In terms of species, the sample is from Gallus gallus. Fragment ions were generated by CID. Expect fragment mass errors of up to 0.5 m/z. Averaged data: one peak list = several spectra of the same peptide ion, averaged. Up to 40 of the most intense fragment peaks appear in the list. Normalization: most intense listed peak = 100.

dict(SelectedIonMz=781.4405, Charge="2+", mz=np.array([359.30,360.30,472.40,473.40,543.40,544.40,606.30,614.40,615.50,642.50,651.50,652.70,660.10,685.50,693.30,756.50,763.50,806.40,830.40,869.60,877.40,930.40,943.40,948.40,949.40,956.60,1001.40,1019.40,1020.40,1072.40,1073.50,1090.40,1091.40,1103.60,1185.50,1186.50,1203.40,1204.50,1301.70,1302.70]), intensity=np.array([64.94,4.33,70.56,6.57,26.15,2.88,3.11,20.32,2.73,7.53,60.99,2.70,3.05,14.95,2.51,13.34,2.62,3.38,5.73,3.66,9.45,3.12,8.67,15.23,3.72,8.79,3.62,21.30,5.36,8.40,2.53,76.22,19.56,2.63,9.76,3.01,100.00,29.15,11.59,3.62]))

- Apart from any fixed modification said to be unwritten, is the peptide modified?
  Negative.

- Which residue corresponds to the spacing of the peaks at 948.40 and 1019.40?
  Gap: 71.00 | Match: alanine (A) | Residue mass: 71.04

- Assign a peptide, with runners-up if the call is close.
  FLPTFSLAAAALPSR
Certainty: 99%
Could also be: none close

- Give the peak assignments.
  b12+ = 1203.40 | b11+ = 1090.40 | y4+ = 472.40 | y3+ = 359.30 | y13++ = 651.50 | y5+ = 543.40 | b10+ = 1019.40 | y6+ = 614.40 | b11+ iso1 = 1091.40 | b9+ = 948.40 | y7+ = 685.50 | y8+ = 756.50 | y13+ = 1301.70 | b12-H2O+ = 1185.50 | b8+ = 877.40 | y10+ = 956.60 | b11-H2O+ = 1072.40 | y4+ iso1 = 473.40 | b10+ iso1 = 1020.40 | y3+ iso1 = 360.30 | b9+ iso1 = 949.40 | y9+ = 869.60 | b10-H2O+ = 1001.40 | y13+ iso1 = 1302.70 | b7+ = 806.40 | b9-H2O+ = 930.40 | b5+ = 606.30 | b12-H2O+ iso1 = 1186.50 | y5+ iso1 = 544.40 | y6+ iso1 = 615.50 | y11+ = 1103.60 | b11-H2O+ iso1 = 1073.50 | b6+ = 693.30

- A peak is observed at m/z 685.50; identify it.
  The signal at m/z 685.50 corresponds to y7+, namely the last 7 residues (AAALPSR), charge 1+.

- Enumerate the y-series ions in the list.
  y3, y4, y5, y6, y7, y8, y9, y10, y11 and y13.

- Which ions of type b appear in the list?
  b5, b6, b7, b8, b9, b10, b11 and b12.

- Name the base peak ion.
  The signal at m/z 1203.40 corresponds to b12+, namely the first 12 residues (FLPTFSLAAAAL), charge 1+.